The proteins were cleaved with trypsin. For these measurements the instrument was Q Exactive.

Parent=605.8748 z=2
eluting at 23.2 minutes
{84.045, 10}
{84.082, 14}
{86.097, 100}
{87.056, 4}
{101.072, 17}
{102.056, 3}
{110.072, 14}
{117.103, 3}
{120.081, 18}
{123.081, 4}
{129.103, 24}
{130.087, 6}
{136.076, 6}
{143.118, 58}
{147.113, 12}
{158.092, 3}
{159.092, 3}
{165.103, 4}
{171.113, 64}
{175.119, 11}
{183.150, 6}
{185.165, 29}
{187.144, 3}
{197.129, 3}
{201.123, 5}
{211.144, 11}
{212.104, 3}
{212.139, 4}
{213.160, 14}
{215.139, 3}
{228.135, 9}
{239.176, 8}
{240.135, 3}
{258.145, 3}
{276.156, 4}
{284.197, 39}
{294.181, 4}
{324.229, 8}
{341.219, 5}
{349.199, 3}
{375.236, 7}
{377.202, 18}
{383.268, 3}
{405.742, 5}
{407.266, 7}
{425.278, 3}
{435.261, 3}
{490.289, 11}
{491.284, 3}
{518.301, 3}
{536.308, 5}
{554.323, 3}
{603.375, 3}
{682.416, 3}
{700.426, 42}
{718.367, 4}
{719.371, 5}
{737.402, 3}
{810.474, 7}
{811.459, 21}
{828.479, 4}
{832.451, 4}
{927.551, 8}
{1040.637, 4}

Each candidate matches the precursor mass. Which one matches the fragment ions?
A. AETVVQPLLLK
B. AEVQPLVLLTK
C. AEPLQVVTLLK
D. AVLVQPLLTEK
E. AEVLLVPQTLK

D fits best.

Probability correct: 0.99
Annotated peaks: 147.113: y1 | 276.156: y2 | 377.202: y3 | 490.289: y4 | 603.375: y5 | 700.426: y6 | 828.479: y7 | 927.551: y8 | 1040.637: y9 | 171.113: b2 | 284.197: b3 | 383.268: b4 | 129.103: y1-H2O | 130.087: y1-NH3 | 258.145: y2-H2O | 682.416: y6-H2O | 810.474: y7-H2O | 811.459: y7-NH3 | 405.742: y7-H2O 2+ | 143.118: a2 | 183.150: internal PL-CO | 185.165: internal VL-CO | 187.144: internal LT-CO | 197.129: internal LT-H2O | 211.144: internal PL | 213.160: internal VL | 215.139: internal LT | 228.135: internal VQ | 324.229: internal PLL | 341.219: internal LVQ | 425.278: internal PLLT | 554.323: internal PLLTE | 84.045: E-H2O immonium | 84.082: K-NH3 immonium | 86.097: L/I immonium | 101.072: Q immonium | 102.056: E immonium